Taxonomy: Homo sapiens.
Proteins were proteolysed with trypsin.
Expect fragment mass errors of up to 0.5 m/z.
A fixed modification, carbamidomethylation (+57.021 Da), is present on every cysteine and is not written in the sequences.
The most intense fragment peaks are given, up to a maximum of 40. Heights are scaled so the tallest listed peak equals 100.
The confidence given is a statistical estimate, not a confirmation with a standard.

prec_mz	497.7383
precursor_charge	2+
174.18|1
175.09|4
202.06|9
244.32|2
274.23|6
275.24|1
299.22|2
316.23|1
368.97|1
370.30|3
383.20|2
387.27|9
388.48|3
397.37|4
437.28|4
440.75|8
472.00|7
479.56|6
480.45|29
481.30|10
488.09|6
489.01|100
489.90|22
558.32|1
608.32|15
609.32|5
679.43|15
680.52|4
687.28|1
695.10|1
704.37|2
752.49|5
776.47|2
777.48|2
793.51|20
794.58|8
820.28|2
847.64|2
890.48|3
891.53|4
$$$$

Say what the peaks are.
y1 (175.09); y2 (274.23); y3 (437.28); y5 (608.32); y6 (679.43); y7 (793.51); y7++ (397.37); y8++ (440.75); b2 (202.06); b4 (387.27); b4-NH3 (370.30); b7-NH3 (704.37); p-H2O++ (489.01); y5 isotope (609.32); y6 isotope (680.52); y7 isotope (794.58)

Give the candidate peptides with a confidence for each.
NSNANGYVR
Estimated confidence: firm
Other possibilities: none

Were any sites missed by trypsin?
Count: 0.